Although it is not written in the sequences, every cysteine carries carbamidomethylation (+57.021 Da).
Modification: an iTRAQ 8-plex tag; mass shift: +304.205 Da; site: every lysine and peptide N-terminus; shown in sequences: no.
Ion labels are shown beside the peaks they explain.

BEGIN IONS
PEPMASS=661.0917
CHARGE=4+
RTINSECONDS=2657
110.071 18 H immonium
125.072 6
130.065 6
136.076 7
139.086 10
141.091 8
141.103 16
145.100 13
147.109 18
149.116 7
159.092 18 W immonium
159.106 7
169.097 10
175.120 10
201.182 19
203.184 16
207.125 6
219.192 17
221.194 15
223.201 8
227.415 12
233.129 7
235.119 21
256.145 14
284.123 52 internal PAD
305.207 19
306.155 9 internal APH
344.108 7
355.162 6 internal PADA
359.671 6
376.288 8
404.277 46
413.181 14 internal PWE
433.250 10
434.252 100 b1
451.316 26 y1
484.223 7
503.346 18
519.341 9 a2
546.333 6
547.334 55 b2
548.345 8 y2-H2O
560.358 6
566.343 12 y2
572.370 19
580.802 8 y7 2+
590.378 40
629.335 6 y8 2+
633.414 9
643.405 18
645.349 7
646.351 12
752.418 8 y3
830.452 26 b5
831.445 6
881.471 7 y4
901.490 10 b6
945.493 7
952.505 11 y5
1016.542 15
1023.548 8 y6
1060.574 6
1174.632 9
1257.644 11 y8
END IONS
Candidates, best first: {"EIPADAPWEAPHAAEWDK": "99%"}
Mods: only the fixed ones; Formula: C107[13C]14H177N29[15N]2O35; Theoretical neutral mass: 2640.3434 Da; Precursor mass error: -2.1 ppm; Matched intensity: 44%; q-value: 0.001; Protein match: Amine oxidase (LOC108634360, A0A452FN69); Precursor neutral mass: 2640.338 Da; Order not shown by the fragments: P3-D5, P7-A10

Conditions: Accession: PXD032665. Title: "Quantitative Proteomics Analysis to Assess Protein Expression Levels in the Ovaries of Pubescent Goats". Derived from Capra hircus. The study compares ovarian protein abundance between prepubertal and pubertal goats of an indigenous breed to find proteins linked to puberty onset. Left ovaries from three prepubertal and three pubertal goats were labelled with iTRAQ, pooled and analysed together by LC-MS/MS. Sample conditions: strain: Anhui white goat; material: ovary; itraq mix: prepubertal and pubertal ovaries. enzyme=trypsin. The data come from Q Exactive HF.